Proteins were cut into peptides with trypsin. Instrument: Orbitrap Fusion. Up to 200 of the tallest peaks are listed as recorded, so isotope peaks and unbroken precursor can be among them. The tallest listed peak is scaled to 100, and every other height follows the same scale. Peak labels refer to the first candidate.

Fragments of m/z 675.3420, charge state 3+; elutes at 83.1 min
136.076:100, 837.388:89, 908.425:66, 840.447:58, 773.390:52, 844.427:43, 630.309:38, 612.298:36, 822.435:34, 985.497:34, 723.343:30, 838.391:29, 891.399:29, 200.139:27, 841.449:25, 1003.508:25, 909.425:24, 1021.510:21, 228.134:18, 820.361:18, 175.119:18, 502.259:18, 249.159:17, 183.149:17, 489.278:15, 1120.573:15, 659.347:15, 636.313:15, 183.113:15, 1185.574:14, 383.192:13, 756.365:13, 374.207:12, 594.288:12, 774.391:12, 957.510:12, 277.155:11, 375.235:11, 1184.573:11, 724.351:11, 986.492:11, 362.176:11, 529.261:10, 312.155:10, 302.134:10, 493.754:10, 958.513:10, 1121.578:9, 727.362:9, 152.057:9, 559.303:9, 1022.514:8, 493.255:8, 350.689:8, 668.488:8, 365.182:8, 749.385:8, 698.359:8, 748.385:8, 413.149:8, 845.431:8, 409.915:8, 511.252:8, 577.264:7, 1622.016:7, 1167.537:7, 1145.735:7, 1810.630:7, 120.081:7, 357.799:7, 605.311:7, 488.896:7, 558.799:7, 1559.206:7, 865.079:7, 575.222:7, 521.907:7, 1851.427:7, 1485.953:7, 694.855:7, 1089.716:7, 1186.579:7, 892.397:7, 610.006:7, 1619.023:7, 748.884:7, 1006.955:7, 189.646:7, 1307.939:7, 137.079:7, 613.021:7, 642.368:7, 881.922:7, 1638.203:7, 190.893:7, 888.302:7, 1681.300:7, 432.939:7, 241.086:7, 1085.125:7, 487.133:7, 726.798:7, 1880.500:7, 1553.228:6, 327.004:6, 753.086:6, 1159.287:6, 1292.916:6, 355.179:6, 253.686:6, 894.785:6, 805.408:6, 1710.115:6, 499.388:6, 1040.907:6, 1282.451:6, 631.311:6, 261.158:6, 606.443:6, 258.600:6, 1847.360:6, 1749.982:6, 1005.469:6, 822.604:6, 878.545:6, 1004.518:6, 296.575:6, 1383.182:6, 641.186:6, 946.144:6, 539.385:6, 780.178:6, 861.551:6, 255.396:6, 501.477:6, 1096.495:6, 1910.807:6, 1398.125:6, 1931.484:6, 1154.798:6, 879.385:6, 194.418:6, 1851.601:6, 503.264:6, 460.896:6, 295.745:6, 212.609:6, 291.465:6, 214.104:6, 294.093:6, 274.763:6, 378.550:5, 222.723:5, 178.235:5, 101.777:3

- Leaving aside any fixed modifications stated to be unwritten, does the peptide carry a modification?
  Yes, the peptide bears oxidation on M14.

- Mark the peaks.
  y1 175.119, y3 375.235, y4 489.278, y5 636.313, y6 723.343, y6²⁺ 362.176, y7 837.388, y8 908.425, y9 1021.510, y10 1184.573, y13²⁺ 748.385, b2 228.134, b5 529.261, b6 630.309, b7 727.362, b8 840.447, b9 1003.508, y6-CH4SO 659.347, y7-CH4SO 773.390, y7-NH3 820.361, y8-CH4SO 844.427, y8-NH3 891.399, y9-CH4SO 957.510, y10-CH4SO 1120.573, y10-NH3 1167.537, b3-NH3 312.155, b4-NH3 383.192, b6-H2O 612.298, b8-H2O 822.435, b9-H2O 985.497, a2 200.139, int. IY-CO 249.159, int. IY 277.155, int. TAE 302.134, int. PIY 374.207, Y immonium 136.076, Y immonium M+1 137.079, b6 M+1 631.311, y6 M+1 724.351, y13²⁺ M+1 748.884, y13²⁺ M+2 749.385, y7-CH4SO M+1 774.391, y7 M+1 838.391, b8 M+1 841.449, y8-CH4SO M+1 845.431, y8-NH3 M+1 892.397, y8 M+1 909.425, y9-CH4SO M+1 958.513, b9 M+1 1004.518, y9 M+1 1022.514, y10-CH4SO M+1 1121.578, y10 M+1 1185.574, y10 M+2 1186.579

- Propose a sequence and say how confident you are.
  {"QVTAETPIYLANSM[Oxidation]NSLR": "almost certain, 99%"}